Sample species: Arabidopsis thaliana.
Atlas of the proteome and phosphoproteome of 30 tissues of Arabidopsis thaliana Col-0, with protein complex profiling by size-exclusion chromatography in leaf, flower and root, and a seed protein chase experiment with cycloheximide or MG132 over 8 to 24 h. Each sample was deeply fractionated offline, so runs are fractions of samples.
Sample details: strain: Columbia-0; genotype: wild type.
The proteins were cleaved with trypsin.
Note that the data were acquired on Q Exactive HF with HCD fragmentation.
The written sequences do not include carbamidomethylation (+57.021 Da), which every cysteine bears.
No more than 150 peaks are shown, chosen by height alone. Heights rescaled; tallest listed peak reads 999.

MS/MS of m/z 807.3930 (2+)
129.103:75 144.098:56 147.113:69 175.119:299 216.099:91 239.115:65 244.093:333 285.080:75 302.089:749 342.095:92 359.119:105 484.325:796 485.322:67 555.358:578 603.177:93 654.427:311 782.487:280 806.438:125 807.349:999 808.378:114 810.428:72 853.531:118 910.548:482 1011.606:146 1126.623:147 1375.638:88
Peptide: NEDEDTGAQVAPIVR
Estimated confidence: 0.99
Next best: none
PTMs: none
Intensity explained: 59%
Backbone bonds with an ion: 11 of 14
Termini: one end was not made by the enzyme
Assigned peaks: y1 175.119, a2 216.099, b2 244.093, b3-17 342.095, b3 359.119, y4 484.325, y5 555.358, y6 654.427, y7 782.487, y8 853.531, y9 910.548, y10 1011.606, y11 1126.623